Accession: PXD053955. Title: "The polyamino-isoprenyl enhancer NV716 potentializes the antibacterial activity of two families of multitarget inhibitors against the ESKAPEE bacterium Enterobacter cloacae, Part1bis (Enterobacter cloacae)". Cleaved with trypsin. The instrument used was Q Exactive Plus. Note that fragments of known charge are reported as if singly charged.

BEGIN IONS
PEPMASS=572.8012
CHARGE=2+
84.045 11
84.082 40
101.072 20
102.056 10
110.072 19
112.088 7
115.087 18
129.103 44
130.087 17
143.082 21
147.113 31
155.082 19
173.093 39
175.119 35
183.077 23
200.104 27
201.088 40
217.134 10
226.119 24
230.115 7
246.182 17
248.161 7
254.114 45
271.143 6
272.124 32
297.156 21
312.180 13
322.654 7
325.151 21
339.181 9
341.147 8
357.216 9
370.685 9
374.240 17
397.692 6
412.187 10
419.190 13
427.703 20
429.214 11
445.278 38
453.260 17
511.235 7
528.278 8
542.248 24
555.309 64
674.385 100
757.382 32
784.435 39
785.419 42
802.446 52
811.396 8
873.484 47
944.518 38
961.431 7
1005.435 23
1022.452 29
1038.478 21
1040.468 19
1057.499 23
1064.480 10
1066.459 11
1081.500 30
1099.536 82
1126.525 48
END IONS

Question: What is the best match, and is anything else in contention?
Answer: EAAAQTQAQVK
P(correct): 0.99

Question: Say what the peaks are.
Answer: 84.045: E-H2O immonium | 84.082: K-NH3 immonium | 101.072: Q immonium | 102.056: a1 | 115.087: int AA-CO | 129.103: y1-H2O | 130.087: y1-NH3 | 143.082: int AA | 147.113: y1 | 173.093: a2 | 183.077: b2-H2O | 200.104: int AQ | 201.088: b2 | 230.115: int QT | 246.182: y2 | 254.114: b3-H2O | 271.143: int AAQ | 272.124: b3 | 325.151: b4-H2O | 357.216: y3-NH3 | 374.240: y3 | 429.214: int AQTQ | 445.278: y4 | 674.385: y6 | 784.435: y7-H2O | 785.419: y7-NH3 | 802.446: y7 | 873.484: y8 | 944.518: y9

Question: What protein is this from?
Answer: 3D-(3,5/4)-trihydroxycyclohexane-1,2-dione acylhydrolase (Decyclizing) (iolD, A0A7H8UE90), residues 626 to 636.

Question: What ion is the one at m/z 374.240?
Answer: Identity of m/z 374.240: y3 - the last 3 residues (QVK), charge 1+.